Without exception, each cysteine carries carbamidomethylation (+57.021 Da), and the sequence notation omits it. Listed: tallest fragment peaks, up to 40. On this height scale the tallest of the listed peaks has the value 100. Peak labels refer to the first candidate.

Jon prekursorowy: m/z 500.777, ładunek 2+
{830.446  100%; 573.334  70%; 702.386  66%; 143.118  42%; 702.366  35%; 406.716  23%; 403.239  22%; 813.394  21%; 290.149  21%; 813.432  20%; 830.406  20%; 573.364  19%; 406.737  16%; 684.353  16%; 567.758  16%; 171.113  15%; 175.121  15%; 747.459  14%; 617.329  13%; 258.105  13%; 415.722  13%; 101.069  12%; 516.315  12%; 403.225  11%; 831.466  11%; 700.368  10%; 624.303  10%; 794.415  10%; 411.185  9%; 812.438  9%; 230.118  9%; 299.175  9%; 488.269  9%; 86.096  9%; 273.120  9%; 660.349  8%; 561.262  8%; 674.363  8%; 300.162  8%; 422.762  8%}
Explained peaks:
86.096: imm. L/I
143.118: a_2
171.113: b_2
175.121: y_1
273.120: y_2-NH3
290.149: y_2
299.175: b_3
403.225: y_3
406.716: y_7-H2O^2
411.185: b_4-NH3
415.722: y_7^2
516.315: y_4
573.334: y_5
702.386: y_6
812.438: y_7-H2O
813.394: y_7-NH3
830.446: y_7
Candidates, best first:
  AVQEGLIDR: 99%
Matched intensity: 59%
Bonds covered: 7 of 8
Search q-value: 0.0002
Protein match: Microtubule-actin cross-linking factor 1, isoforms 1/2/3/4/5 (MACF1, Q9UPN3)
Position in protein: 1756-1764
Taxon: Homo sapiens
Order not fixed by the main ion series: A1-V2

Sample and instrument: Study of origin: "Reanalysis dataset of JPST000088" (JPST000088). The sample was sourced from Homo sapiens. Peptides were generated by digestion with trypsin. The experiment used TripleTOF 5600 as its mass spectrometer.